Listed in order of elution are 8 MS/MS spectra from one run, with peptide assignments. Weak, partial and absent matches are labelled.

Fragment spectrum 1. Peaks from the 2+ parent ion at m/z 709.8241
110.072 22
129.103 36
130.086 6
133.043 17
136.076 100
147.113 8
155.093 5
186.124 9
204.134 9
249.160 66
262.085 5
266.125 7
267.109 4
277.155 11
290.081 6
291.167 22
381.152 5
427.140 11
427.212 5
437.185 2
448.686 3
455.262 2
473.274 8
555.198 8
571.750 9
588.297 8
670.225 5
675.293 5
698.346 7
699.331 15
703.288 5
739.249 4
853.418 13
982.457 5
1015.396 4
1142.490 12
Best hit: YIC(cam)EHQDS(-h2o)ISGK (0.85)
Chemical formula: C60H91N17O21S | Observed mass: 1417.634 Da
Assigned peaks: imm. H at 110.07, y1-H2O at 129.10, y1-NH3 at 130.09, imm. C(cam) at 133.04, imm. Y at 136.08, y1 at 147.11, y2-H2O at 186.12, y2 at 204.13, a2 at 249.16, int. C(cam)E-CO at 262.09, int. HQ at 266.13, int. EH at 267.11, b2 at 277.16, int. C(cam)E at 290.08, y3 at 291.17, int. HQD at 381.15, int. C(cam)EH at 427.14, y8 2+ at 427.21, b3 at 437.19, y5-H2O at 455.26, y5 at 473.27, int. C(cam)EHQ at 555.20, y10 2+ at 571.75, y6 at 588.30, a5 at 675.29, y7-H2O at 698.35, y7-NH3 at 699.33, b5 at 703.29, y8 at 853.42, y9 at 982.46, b8 at 1015.40, y10 at 1142.49

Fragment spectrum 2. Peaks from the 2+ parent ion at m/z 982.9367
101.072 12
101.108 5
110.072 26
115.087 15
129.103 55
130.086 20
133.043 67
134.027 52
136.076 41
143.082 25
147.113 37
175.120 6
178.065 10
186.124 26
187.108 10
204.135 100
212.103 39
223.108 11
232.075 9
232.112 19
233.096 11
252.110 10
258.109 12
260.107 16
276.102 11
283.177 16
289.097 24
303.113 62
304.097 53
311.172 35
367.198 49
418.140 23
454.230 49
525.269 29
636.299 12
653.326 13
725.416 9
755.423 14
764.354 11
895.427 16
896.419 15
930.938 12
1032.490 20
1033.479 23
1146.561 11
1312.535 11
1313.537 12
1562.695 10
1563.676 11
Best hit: AAC(cam)VC(cam)QELHN(deam)QQASYGK (0.40) / AAC(cam)VC(cam)QELHNQ(deam)QASYGK (0.30) / AAC(cam)VC(cam)Q(deam)ELHNQQASYGK (0.15)
Positional isomers that this scan does not fully resolve.
Observed mass: 1963.859 Da
Assigned peaks for the first candidate: imm. Q at 101.07, imm. K at 101.11, imm. H at 110.07, a2 at 115.09, y1-H2O at 129.10, y1-NH3 at 130.09, imm. C(cam) at 133.04, imm. Y at 136.08, b2 at 143.08, y1 at 147.11, y2-H2O at 186.12, y2-NH3 at 187.11, y2 at 204.14, int. AC(cam) at 232.08, int. C(cam)V-CO at 232.11, int. QE at 258.11, int. C(cam)V at 260.11, int. C(cam)Q at 289.10, b3 at 303.11, y3 at 367.20, int. C(cam)QE at 418.14, y4 at 454.23, y5 at 525.27, y6-NH3 at 636.30, y6 at 653.33, y7-NH3 at 764.35, y8 at 896.42, y9 at 1033.48, y10 at 1146.56, b11 at 1312.54, b11 isotope at 1313.54, y13 at 1563.68

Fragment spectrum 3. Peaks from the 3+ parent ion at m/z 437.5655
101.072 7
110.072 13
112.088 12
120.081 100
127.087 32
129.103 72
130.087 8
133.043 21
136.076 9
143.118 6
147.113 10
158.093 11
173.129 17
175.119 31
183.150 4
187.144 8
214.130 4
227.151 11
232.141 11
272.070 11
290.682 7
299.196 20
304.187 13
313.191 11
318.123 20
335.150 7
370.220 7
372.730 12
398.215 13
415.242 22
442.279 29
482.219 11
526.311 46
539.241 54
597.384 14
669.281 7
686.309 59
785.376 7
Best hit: (cam)-RPSKVFGFC(cam)R (0.90)
Chemical formula: C58H91N19O14S | Observed mass: 1309.675 Da
Assigned peaks: imm. R-NH3 at 112.09, imm. F at 120.08, imm. C(cam) at 133.04, y1-NH3 at 158.09, y1 at 175.12, b1 at 214.13, b5-H2O 2+ at 304.19, b5 2+ at 313.19, y2-NH3 at 318.12, y2 at 335.15, a3 at 370.22, b3 at 398.22, b7 2+ at 415.24, y3 at 482.22, b4 at 526.31, y4 at 539.24, y5-NH3 at 669.28, y5 at 686.31, y6 at 785.38

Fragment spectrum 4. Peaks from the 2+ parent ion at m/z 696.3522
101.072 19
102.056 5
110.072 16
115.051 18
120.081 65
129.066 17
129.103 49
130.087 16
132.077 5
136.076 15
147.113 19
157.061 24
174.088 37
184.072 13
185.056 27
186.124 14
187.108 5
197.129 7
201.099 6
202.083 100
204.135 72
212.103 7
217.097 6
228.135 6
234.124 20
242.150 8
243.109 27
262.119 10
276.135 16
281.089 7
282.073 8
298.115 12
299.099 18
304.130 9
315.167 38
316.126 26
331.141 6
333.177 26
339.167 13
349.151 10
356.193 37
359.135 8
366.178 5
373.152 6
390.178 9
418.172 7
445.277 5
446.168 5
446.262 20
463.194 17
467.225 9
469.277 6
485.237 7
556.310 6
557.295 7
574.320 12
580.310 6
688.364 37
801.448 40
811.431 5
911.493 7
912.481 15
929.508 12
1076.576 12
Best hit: NSNFQLNQLQ(deam)GK (0.99)
Chemical formula: C59H94N18O21 | Observed mass: 1390.690 Da
Assigned peaks: imm. Q at 101.07, imm. F at 120.08, y1-H2O at 129.10, y1-NH3 at 130.09, y1 at 147.11, a2 at 174.09, b2-H2O at 184.07, b2-NH3 at 185.06, y2-H2O at 186.12, y2-NH3 at 187.11, b2 at 202.08, y2 at 204.14, int. LN at 228.14, int. NF-CO at 234.12, int. QL at 242.15, int. NQ at 243.11, int. NF at 262.12, int. FQ at 276.14, b3-H2O at 298.12, b3-NH3 at 299.10, y3-H2O at 315.17, b3 at 316.13, int. SNF-H2O at 331.14, y3 at 333.18, int. SNF at 349.15, int. QLN at 356.19, int. NFQ at 390.18, b4-NH3 at 446.17, y4 at 446.26, b4 at 463.19, int. LNQL at 469.28, int. NQLQ(deam) at 485.24, y5-NH3 at 557.30, y5 at 574.32, y6 at 688.36, y7 at 801.45, y8-NH3 at 912.48, y8 at 929.51, y9 at 1076.58

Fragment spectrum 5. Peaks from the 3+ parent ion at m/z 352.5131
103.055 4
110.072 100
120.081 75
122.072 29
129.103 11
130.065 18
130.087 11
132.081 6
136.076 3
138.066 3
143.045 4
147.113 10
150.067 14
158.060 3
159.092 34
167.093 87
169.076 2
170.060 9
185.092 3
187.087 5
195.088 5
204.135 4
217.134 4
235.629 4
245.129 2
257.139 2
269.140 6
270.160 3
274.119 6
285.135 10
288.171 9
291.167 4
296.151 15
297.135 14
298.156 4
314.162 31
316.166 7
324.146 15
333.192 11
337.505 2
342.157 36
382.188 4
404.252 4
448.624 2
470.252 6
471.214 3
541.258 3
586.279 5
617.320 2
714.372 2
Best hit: (cam)-HFPFHWK (0.60) / H(cam)FPFHWK (0.30)
Positional isomers that this scan does not fully resolve.
Observed mass: 1054.517 Da
Assigned peaks for the first candidate: imm. H at 110.07, imm. F at 120.08, y1-H2O at 129.10, y1-NH3 at 130.09, y1 at 147.11, imm. W at 159.09, a1 at 167.09, b1 at 195.09, int. FP-CO at 217.13, y3 2+ at 235.63, int. FP at 245.13, int. FH-CO at 257.14, int. FH at 285.14, a2 at 314.16, y2-NH3 at 316.17, b2-H2O at 324.15, y2 at 333.19, b2 at 342.16, int. PFH at 382.19, y3 at 470.25, int. FHW at 471.21, b4 at 586.28, y4 at 617.32, y5 at 714.37

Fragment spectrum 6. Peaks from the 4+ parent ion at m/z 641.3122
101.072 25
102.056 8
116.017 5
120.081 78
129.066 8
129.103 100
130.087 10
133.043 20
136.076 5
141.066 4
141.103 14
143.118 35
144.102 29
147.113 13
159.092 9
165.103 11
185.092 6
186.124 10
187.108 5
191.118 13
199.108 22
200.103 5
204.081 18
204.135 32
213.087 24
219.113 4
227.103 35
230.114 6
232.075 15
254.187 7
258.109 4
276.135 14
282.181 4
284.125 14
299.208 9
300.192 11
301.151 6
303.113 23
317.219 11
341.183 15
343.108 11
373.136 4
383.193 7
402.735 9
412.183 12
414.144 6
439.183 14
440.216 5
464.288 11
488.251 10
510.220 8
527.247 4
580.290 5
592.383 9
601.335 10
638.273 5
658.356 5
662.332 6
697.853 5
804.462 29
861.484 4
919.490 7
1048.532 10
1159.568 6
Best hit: LK(cm)PEPDAQC(cam)AAFQEDPDKFLGK (0.70)
Observed mass: 2561.220 Da
Assigned peaks: imm. Q at 101.07, imm. E at 102.06, imm. F at 120.08, y1-H2O at 129.10, y1-NH3 at 130.09, imm. C(cam) at 133.04, y1 at 147.11, y2-H2O at 186.12, y2-NH3 at 187.11, y2 at 204.14, b2-H2O at 282.18, int. PDA at 284.13, y3-H2O at 299.21, b2 at 300.19, int. C(cam)AA at 303.11, y3 at 317.22, int. PDK at 341.18, int. QED at 373.14, y7 2+ at 402.74, int. PDAQ at 412.18, int. PEPD at 439.18, y4 at 464.29, int. PDKF at 488.25, int. PEPDA at 510.22, y10-NH3 2+ at 580.29, y5 at 592.38, int. PDKFL at 601.34, int. PDKFLG at 658.36, y11 2+ at 662.33, y12 2+ at 697.85, y7 at 804.46, y8 at 919.49, y9 at 1048.53, y10-NH3 at 1159.57

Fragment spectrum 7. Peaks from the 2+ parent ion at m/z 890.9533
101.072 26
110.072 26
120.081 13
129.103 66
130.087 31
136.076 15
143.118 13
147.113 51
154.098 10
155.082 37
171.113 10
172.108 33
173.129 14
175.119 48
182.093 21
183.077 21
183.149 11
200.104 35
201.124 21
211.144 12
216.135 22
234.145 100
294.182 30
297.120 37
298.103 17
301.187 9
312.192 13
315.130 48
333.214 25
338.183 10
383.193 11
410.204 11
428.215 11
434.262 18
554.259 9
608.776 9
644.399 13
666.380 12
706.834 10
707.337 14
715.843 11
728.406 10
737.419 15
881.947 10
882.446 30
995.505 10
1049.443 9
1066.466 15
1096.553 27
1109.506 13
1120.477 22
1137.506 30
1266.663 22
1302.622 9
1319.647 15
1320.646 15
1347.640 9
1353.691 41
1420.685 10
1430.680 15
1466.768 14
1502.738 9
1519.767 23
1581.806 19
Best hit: QADLSGITEEAPLTVSK with a sodium ion in place of a proton (+21.982 Da); the site is not settled (0.90)
Observed mass: 1779.892 Da
Assigned peaks: a1 at 101.07, y1-H2O at 129.10, y1-NH3 at 130.09, int. GI-CO at 143.12, y1 at 147.11, int. GI at 171.11, a2 at 172.11, int. LS-CO at 173.13, b2-H2O at 182.09, b2-NH3 at 183.08, int. PL-CO at 183.15, b2 at 200.10, int. LS at 201.12, int. PL at 211.14, y2-H2O at 216.14, y2 at 234.15, int. PLT-H2O at 294.18, b3-H2O at 297.12, b3-NH3 at 298.10, int. PLT at 312.19, b3 at 315.13, y3 at 333.21, b4-H2O at 410.20, b4 at 428.22, y4 at 434.26, b6-H2O at 554.26, y6 at 644.40, p-H2O 2+ at 881.95, p-NH3 2+ at 882.45, y9 at 995.51, b10-NH3 at 1049.44, b10 at 1066.47, y10 at 1096.55, a11 at 1109.51, b11-NH3 at 1120.48, b11 at 1137.51, y12 at 1266.66, a13 at 1319.65, a13 isotope at 1320.65, b13 at 1347.64, y13 at 1353.69, b14-H2O at 1430.68, y14 at 1466.77, y15 at 1581.81

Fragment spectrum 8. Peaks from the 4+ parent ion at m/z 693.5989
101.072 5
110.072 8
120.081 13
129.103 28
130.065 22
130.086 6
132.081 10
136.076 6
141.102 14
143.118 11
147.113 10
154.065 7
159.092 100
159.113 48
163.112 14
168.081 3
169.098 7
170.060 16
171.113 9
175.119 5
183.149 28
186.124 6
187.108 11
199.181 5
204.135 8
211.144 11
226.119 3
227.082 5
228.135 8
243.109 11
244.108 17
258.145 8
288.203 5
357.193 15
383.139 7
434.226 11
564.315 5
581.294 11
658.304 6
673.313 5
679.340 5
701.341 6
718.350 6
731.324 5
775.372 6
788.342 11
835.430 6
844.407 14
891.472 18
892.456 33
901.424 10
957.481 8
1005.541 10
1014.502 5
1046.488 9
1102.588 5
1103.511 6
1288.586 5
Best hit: SVDGK(cam)EDLIWGLLNQAQEHFGTEK (0.25) / SVDGKE(cam)DLIWGLLNQAQEHFGTEK (0.20) / (cam)-SVDGKEDLIWGLLNQAQEHFGTEK (0.15) / SVD(cam)GKEDLIWGLLNQAQEHFGTEK (0.15)
Positional isomers that this scan does not fully resolve.
Observed mass: 2770.366 Da
Assigned peaks for the first candidate: imm. Q at 101.07, imm. H at 110.07, imm. F at 120.08, y1-H2O at 129.10, y1-NH3 at 130.09, int. GL-CO at 143.12, y1 at 147.11, imm. W at 159.09, a2 at 159.11, b2-H2O at 169.10, int. GL at 171.11, b2 at 187.11, int. LN at 228.14, int. NQ at 243.11, int. WG at 244.11, y2-H2O at 258.15, int. IWG at 357.19, y4 at 434.23, y5 at 581.29, b6 at 673.31, y12 2+ at 701.34, y6 at 718.35, b7 at 788.34, b8 at 901.42, b9 at 1014.50, y9 at 1046.49, y11 at 1288.59

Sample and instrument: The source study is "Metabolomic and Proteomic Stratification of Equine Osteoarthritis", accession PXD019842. Taxon: Equus caballus. Sample conditions: material: synovial fluid; extract: native (no depletion). The protease used was trypsin. Acquisition was done on Q Exactive.